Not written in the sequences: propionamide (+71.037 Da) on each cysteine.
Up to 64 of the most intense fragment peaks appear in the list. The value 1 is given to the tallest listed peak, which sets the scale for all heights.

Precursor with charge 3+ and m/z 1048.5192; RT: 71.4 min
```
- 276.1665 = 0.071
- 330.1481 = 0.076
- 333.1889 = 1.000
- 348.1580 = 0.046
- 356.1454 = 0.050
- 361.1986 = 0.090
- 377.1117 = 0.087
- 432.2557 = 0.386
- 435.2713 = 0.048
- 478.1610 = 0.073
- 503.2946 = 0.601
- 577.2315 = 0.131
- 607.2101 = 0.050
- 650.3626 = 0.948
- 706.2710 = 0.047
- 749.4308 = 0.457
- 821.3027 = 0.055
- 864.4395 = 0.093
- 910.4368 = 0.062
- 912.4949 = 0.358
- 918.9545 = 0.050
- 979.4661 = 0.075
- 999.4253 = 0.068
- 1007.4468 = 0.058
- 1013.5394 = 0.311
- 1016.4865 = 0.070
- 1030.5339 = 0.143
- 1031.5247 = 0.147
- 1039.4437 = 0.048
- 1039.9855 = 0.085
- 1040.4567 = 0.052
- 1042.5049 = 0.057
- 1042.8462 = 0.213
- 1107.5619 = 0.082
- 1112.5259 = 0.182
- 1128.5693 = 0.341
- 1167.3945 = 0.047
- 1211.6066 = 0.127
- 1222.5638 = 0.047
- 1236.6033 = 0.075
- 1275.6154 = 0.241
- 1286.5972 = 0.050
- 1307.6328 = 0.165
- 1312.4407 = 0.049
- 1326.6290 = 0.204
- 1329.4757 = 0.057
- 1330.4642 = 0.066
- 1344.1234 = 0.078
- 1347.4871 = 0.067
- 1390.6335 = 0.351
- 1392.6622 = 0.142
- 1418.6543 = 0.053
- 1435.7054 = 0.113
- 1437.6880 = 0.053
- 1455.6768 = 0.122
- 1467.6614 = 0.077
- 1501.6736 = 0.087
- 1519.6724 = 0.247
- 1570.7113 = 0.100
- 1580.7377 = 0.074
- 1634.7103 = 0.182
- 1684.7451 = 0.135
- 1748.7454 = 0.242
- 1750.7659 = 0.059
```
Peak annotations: y2+ at 361.1986, y6+ at 864.4395, y7+ at 979.4661, y8+ at 1107.5619, y9+ at 1236.6033, y10+ at 1307.6328, y11+ at 1435.7054, b7+ at 910.4368, b9+ at 1112.5259, b12+ at 1467.6614, b13+ at 1580.7377, b15++ at 918.9545, parent-H2O+++ at 1042.5049, parent-NH3+++ at 1042.8462
Interpretation: RPNWNQNTTPEELKQAEKDNFLEWR
Reliability: 0.90
Close rivals: nothing close
Theoretical neutral mass: 3142.5221 Da | Precursor mass error: +4.4 ppm | Bond coverage: 11 of 24 | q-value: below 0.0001 | Protein match: Large subunit GTPase 1 homolog (LSG1, Q9H089) | Position in protein: 116-140 | Order not shown by the fragments: R1-N7, P10-E12, N20-E23, W24-R25

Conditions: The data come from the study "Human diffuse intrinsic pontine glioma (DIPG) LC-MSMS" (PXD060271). The sample originates from Homo sapiens. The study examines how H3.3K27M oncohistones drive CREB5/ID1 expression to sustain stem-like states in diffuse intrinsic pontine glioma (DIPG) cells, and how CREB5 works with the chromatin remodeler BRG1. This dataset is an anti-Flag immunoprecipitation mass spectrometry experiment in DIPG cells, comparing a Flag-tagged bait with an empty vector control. enzyme=trypsin. How were the spectra acquired? On Q Exactive HF, using HCD.